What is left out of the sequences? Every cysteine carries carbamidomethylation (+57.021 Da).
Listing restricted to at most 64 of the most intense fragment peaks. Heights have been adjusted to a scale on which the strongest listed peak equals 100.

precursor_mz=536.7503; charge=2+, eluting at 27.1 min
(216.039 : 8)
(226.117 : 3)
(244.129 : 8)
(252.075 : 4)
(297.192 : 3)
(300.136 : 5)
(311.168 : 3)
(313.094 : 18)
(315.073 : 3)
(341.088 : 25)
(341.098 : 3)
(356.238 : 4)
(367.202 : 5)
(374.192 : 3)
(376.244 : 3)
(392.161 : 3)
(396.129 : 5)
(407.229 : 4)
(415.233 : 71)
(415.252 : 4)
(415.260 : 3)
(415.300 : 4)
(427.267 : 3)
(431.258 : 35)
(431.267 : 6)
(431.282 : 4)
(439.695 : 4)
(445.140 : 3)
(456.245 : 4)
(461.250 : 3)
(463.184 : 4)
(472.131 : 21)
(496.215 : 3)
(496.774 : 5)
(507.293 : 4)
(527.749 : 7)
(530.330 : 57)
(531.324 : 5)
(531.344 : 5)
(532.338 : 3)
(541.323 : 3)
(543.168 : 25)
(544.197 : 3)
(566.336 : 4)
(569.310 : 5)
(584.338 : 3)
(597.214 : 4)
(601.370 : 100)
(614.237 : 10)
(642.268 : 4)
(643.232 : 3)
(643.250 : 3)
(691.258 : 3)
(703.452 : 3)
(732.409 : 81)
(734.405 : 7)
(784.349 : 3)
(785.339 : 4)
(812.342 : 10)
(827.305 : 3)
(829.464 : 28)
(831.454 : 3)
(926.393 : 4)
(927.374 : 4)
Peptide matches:
#1 Y(ph)PMAVGLNK, probability 0.99
Molecular formula: C45H74N11O15PS | Calculated mass: 1071.4824 Da | Intensity explained: 75% | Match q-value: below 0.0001 | Protein: Large ribosomal subunit protein eL36 (RPL36, Q9Y3U8) | Order taken from the database: G6-L7
Identified fragments:
* 216.039 = a_1
* 244.129 = y_2-NH3
* 300.136 = internal PMA
* 313.094 = a_2
* 341.088 = b_2
* 415.233 = y_8++
* 431.258 = y_4
* 472.131 = b_3
* 527.749 = prec-H2O++
* 530.330 = y_5
* 543.168 = b_4
* 569.310 = internal PMAVGL
* 584.338 = y_6-NH3
* 601.370 = y_6
* 732.409 = y_7
* 784.349 = a_7
* 812.342 = b_7
* 829.464 = y_8
* 926.393 = b_8

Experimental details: Source organism: Homo sapiens. Sample details: strain: HEK293T; material: cell lysate; extract: TiO2 phosphopeptide enrichment. enzyme=trypsin.